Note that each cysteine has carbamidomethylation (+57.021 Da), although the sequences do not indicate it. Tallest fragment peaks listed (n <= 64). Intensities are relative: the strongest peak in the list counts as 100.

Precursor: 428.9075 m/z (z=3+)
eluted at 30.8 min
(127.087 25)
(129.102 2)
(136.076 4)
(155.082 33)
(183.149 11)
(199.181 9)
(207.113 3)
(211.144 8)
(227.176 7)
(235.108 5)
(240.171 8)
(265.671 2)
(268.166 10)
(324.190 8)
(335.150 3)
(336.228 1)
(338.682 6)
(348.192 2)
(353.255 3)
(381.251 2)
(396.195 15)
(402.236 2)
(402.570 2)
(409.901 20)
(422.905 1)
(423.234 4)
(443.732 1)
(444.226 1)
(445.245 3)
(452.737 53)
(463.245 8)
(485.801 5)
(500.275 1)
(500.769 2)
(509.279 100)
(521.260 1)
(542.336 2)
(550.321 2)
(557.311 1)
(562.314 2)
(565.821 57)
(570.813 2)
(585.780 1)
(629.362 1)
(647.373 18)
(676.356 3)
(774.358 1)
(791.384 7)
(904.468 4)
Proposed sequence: GPILLDNVKCR [0.99]
PTMs: only the fixed ones
Calculated monoisotopic mass: 1283.7020 Da
Fragment ions:
| m/z | ion |
|---|---|
| 127.087 | a2 |
| 155.082 | b2 |
| 183.149 | internal PI-CO |
| 199.181 | internal IL-CO |
| 211.144 | internal PI |
| 227.176 | internal IL |
| 240.171 | a3 |
| 268.166 | b3 |
| 335.150 | y2 |
| 338.682 | y5++ |
| 353.255 | a4 |
| 381.251 | b4 |
| 396.195 | y6++ |
| 409.901 | y10+++ |
| 422.905 | precursor-H2O+++ |
| 423.234 | precursor-NH3+++ |
| 443.732 | y7-H2O++ |
| 444.226 | y7-NH3++ |
| 452.737 | y7++ |
| 463.245 | y3 |
| 500.275 | y8-H2O++ |
| 500.769 | y8-NH3++ |
| 509.279 | y8++ |
| 557.311 | y9-NH3++ |
| 562.314 | y4 |
| 565.821 | y9++ |
| 676.356 | y5 |
| 774.358 | y6-NH3 |
| 791.384 | y6 |
| 904.468 | y7 |

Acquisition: Fragmented by HCD. The sample consists of synthetic peptides.